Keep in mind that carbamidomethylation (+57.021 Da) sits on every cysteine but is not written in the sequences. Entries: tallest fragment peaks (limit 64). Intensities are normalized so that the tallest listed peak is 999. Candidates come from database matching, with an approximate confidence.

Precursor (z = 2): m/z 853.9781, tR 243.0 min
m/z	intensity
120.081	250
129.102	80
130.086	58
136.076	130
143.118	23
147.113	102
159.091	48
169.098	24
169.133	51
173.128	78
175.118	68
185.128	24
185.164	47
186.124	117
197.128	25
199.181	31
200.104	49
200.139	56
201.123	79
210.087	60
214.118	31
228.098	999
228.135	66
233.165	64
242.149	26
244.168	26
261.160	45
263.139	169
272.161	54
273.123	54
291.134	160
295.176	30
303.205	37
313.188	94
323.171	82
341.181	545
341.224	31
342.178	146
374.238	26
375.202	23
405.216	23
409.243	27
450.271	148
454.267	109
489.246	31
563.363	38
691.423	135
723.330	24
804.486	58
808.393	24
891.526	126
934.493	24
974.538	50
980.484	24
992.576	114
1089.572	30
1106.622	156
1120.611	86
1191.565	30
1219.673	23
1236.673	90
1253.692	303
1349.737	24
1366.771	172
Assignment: (ac)-ANIIFNTSLGAIFGVK - 0.99
Formula: C80H127N19O22 | Precursor mass error: +0.8 ppm | Source protein: Sulfide:quinone oxidoreductase, mitochondrial (SQOR, Q9Y6N5) | Protein positions: 225-240 | Species: Homo sapiens
Annotation:
120.081	250	immonium F
129.102	80	y1-H2O
130.086	58	y1-NH3
136.076	130	?
143.118	23	?
147.113	102	y1
159.091	48	?
169.098	24	?
169.133	51	?
173.128	78	SL-CO internal
175.118	68	?
185.128	24	AI internal
185.164	47	?
186.124	117	?
197.128	25	?
199.181	31	?
200.104	49	a2
200.139	56	NI-CO internal
201.123	79	SL internal
210.087	60	b2-H2O
214.118	31	?
228.098	999	b2
228.135	66	NI internal
233.165	64	IF-CO internal
242.149	26	LGA internal
244.168	26	?
261.160	45	IF internal
263.139	169	?
272.161	54	?
273.123	54	?
291.134	160	?
295.176	30	?
303.205	37	y3
313.188	94	a3
323.171	82	b3-H2O
341.181	545	b3
341.224	31	?
342.178	146	?
374.238	26	?
375.202	23	IFN internal
405.216	23	?
409.243	27	?
450.271	148	y4
454.267	109	b4
489.246	31	?
563.363	38	?
691.423	135	?
723.330	24	?
804.486	58	?
808.393	24	?
891.526	126	y9
934.493	24	?
974.538	50	?
980.484	24	?
992.576	114	y10
1089.572	30	?
1106.622	156	y11
1120.611	86	?
1191.565	30	?
1219.673	23	?
1236.673	90	y12-NH3
1253.692	303	y12
1349.737	24	y13-NH3
1366.771	172	y13

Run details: Species: Homo sapiens. Sample conditions: strain: OVISE; material: cultured cells; genotype: ARID1A mutant with tet-inducible wild-type ARID1A; treatment: doxycycline (ARID1A induction); dose: 1 µg/ml; time: 96 h; medium: RPMI 1640 with 10% fetal calf serum. The digesting enzyme was trypsin. Fragmentation was carried out by HCD.